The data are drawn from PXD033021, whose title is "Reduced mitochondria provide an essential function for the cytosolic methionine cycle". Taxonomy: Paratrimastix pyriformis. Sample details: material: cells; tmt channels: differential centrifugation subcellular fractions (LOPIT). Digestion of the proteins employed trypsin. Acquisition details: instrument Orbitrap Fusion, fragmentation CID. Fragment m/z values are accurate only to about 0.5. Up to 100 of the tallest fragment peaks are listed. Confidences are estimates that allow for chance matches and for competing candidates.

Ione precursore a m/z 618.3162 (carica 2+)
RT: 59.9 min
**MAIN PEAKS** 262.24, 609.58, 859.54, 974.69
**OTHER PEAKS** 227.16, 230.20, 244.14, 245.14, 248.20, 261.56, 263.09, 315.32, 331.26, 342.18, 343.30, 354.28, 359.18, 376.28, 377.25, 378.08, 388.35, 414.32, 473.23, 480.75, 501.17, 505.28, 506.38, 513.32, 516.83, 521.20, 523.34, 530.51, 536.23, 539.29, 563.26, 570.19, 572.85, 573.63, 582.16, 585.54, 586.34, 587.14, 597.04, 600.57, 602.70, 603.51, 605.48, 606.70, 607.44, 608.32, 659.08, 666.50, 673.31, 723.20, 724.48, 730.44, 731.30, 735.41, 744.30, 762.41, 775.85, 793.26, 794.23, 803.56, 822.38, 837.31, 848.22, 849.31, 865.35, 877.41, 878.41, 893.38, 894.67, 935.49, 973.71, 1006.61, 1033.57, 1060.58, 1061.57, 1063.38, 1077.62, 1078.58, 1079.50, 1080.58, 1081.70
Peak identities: {"245.14": "y2-NH3", "262.24": "y2", "315.32": "a1", "343.30": "b1", "359.18": "y3-H2O", "377.25": "y3", "378.08": "y3 iso1", "414.32": "b2", "513.32": "b3", "563.26": "y5", "609.58": "precursor-H2O++", "673.31": "b4", "822.38": "y7", "859.54": "b6", "893.38": "y8", "974.69": "b7", "1061.57": "b8"}
Proposed peptides:
1. (+229.16)-IAVC(+57.02)ADDSR, almost certain
Monoisotopic mass: 1234.6179 Da
Precursor mass error: -0.0 ppm
Bonds covered: 7 of 8
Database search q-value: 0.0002
Protein: Cilia- and flagella-associated protein 43 (PAPYR_3957, A0ABQ8UL20)
Taxon: Paratrimastix pyriformis
Residues the ladder does not order: A5-D6